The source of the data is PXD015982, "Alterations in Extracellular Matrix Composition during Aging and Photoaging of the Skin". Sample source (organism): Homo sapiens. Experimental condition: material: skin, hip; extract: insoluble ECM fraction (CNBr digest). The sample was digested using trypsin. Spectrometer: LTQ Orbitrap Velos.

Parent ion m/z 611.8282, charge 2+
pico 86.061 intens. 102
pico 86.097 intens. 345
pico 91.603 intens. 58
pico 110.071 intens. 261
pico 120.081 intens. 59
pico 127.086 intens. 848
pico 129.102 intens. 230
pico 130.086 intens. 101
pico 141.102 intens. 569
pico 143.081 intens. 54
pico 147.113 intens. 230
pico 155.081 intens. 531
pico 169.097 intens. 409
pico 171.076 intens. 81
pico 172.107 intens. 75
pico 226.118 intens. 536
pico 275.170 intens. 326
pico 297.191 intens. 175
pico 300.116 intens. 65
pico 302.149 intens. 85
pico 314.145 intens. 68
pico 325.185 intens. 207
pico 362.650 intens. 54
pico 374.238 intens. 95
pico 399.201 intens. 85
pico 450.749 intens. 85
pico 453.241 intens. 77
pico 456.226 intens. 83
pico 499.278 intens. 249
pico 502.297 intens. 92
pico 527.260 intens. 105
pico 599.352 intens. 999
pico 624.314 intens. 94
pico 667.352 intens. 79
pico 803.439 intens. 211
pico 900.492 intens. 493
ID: PAGPPGFPGAVGAK
Chance of being right: 90%
Alternatives: n/a
Mods: none
Monoisotopic mass: 1221.6506 Da
Precursor mass error: -7.2 ppm
Share of listed intensity explained: 83%
Backbone bonds with an ion: 9 of 13
Protein match: Collagen alpha-1(I) chain (COL1A1, P02452)
Residues: 339-352
Observed mass: 1221.642 Da
Cleavage: one end was not made by the enzyme
Order taken from the database: P1-A2, G6-F7, G9-A10, G12-A13
Marked peaks: 120.081 -> imm. F, 127.086 -> internal GP-28, 129.102 -> y1-18, 130.086 -> y1-17, 141.102 -> a2, 147.113 -> y1, 155.081 -> internal GP, 169.097 -> b2, 226.118 -> b3, 275.170 -> y3, 302.149 -> internal PGF, 325.185 -> internal PGAV, 374.238 -> y4, 399.201 -> internal PPGF, 450.749 -> y10^2, 453.241 -> internal PGAVGA, 456.226 -> internal PGFPG, 499.278 -> y11^2, 502.297 -> y6, 527.260 -> internal PGFPGA, 599.352 -> y7, 624.314 -> b7, 803.439 -> y9, 900.492 -> y10